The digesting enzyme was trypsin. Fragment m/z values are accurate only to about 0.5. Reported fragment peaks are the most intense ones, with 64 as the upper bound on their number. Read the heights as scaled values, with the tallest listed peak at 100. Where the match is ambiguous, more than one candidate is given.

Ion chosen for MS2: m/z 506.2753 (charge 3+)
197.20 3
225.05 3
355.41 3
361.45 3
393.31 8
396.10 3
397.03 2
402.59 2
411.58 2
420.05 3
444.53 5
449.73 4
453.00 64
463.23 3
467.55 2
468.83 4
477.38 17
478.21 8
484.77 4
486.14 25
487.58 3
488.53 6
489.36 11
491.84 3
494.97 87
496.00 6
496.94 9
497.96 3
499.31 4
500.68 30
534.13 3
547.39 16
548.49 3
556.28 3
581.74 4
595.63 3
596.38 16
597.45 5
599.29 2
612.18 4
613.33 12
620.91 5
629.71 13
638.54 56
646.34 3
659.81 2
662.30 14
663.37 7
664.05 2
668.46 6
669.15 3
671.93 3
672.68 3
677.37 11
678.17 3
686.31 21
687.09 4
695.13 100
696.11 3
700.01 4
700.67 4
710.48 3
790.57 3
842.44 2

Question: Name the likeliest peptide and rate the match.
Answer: KINQENKDWTIK
ID confidence: firm

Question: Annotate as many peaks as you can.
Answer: y11^2+ = 695.13, y7^2+ = 453.00, y10^2+ = 638.54, parent-H2O^3+ = 500.68, b8^2+ = 486.14, y4 = 547.39, b5-NH3 = 596.38, y5 = 662.30, b5 = 613.33, y5 isotope = 663.37, b5-NH3 isotope = 597.45, y4 isotope = 548.49, y6 = 790.57

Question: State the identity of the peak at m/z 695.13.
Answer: The peak at m/z 695.13 is assigned to y11^2+, which represents the last 11 residues (INQENKDWTIK), charge 2+.

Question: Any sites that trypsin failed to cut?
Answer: Missed sites: 2, after K1 and K7.